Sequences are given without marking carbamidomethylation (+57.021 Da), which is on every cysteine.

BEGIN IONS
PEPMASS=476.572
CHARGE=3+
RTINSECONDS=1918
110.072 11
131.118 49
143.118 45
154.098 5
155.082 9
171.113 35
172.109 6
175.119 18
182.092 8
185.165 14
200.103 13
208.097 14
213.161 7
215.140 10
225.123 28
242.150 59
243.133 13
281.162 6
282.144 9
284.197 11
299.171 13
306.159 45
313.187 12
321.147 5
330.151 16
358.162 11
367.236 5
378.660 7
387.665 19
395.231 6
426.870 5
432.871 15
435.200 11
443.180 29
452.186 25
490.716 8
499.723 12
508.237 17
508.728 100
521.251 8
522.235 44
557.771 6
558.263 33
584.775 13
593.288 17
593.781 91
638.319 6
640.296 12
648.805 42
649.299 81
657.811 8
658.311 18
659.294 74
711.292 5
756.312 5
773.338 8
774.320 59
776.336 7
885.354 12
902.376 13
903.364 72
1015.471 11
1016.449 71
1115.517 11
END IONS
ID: IQAVLEDHSQ[Deamidated]MR
ID confidence: very high
Runners-up: none
Formula: C59H98N18O21S
Theoretical neutral mass: 1426.6875 Da
Bond coverage: 11 of 11
Protein match: Telomerase-binding protein EST1A (SMG6, Q86US8)
Location: 1226-1237
Observed mass: 1426.694 Da
Identified fragments: 110.072 Imm-H | 143.118 int AV-28 | 171.113 int AV | 172.109 int QA-28 | 175.119 y(1) | 185.165 int VL-28 | 200.103 int QA | 213.161 int VL | 215.140 int LE-28 | 225.123 b(2)-17 | 242.150 b(2) | 243.133 int LE | 284.197 int AVL | 299.171 int QAV | 306.159 y(2) | 313.187 b(3) | 321.147 y(5)-18(2+) | 330.151 y(5)(2+) | 358.162 int LED | 378.660 y(6)-18(2+) | 387.665 y(6)(2+) | 395.231 b(4)-17 | 435.200 y(3) | 443.180 y(7)-18(2+) | 452.186 y(7)(2+) | 499.723 y(8)-18(2+) | 508.728 y(8)(2+) | 522.235 y(4) | 558.263 y(9)(2+) | 584.775 y(10)-18(2+) | 593.781 y(10)(2+) | 648.805 y(11)-18(2+) | 649.299 y(11)-17(2+) | 657.811 y(11)(2+) | 659.294 y(5) | 756.312 y(6)-18 | 774.320 y(6) | 885.354 y(7)-18 | 903.364 y(7) | 1016.449 y(8) | 1115.517 y(9)

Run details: Taxonomy: Homo sapiens. Digestion of the proteins employed trypsin. Fragmentation type: HCD.